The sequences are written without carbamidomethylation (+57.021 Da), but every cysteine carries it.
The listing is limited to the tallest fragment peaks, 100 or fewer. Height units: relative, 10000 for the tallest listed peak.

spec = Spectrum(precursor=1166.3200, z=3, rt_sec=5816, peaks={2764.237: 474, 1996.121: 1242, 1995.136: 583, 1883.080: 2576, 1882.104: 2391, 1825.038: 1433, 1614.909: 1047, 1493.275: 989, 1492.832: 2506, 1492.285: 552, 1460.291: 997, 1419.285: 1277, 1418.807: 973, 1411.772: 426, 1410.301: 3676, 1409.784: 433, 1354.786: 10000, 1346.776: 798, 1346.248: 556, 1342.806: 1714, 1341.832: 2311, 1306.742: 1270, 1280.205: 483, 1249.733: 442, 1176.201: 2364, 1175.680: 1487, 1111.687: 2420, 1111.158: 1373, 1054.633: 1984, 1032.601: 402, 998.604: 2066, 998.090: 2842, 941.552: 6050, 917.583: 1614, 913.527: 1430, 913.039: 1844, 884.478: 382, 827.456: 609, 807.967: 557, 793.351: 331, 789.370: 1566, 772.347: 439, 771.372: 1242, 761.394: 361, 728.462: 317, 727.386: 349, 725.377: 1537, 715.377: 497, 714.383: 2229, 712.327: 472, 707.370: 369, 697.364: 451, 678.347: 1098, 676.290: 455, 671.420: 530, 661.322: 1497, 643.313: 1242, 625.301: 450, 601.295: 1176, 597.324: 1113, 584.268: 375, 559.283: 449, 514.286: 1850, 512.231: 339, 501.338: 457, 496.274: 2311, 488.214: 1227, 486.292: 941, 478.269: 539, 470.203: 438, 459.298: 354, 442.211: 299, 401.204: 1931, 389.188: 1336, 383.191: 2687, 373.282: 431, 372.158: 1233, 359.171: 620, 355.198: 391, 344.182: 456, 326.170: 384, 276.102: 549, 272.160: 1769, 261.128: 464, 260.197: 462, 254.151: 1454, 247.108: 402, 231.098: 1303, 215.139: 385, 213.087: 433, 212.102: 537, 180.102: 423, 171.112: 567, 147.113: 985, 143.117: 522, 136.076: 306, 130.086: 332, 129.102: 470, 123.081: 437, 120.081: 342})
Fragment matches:
- 147.113: y1
- 260.197: y2
- 373.282: y3
- 501.338: y4
- 917.583: y7
- 459.298: y7^2+
- 1032.601: y8
- 1341.832: y11
- 671.420: y11^2+
- 1614.909: y13
- 807.967: y13^2+
- 913.039: y15^2+
- 1882.104: y16
- 941.552: y16^2+
- 998.090: y17^2+
- 1054.633: y18^2+
- 1111.158: y19^2+
- 1175.680: y20^2+
- 1354.786: y23^2+
- 1418.807: y24^2+
- 171.112: b2
- 272.160: b3
- 401.204: b4
- 514.286: b5
- 661.322: b6
- 789.370: b7
- 129.102: y1-H2O
- 130.086: y1-NH3
- 1346.248: y23-NH3^2+
- 1409.784: y24-H2O^2+
- 1410.301: y24-NH3^2+
- 254.151: b3-H2O
- 383.191: b4-H2O
- 496.274: b5-H2O
- 597.324: b6-CH4SO
- 643.313: b6-H2O
- 725.377: b7-CH4SO
- 771.372: b7-H2O
- 772.347: b7-NH3
- 143.117: a2
- 486.292: a5
- 212.102: internal PN
- 213.087: internal TE-H2O
- 215.139: internal LT
- 231.098: internal TE
- 261.128: internal LM(ox)
- 276.102: internal M(ox)Q
- 326.170: internal LTE-H2O
- 344.182: internal LTE
- 359.171: internal PNF
- 488.214: internal PNFE
- 601.295: internal PNFEL
- 714.383: internal PNFELL
- 120.081: imm. F
Assignment: GLTELM(ox)QPNFELLLGPICLPLVDRFIQLLK
Conf.: very high
Formula: C162H266N38O43S2 | Bond coverage: 20 of 29 | Source protein: Mitogen-activated protein kinase kinase kinase 5 (MAP3K5, Q99683) | Position in protein: 233-262 | Protein's organism: Homo sapiens | Residues the ladder does not order: G1-L2, P8-F10, P16-I17, C18-L19, P20-V22, R24-I26

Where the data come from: The sample derives from Homo sapiens. Conditions of this sample: tag: HA. Digestion of the proteins employed trypsin. The experiment used HCD for fragmentation.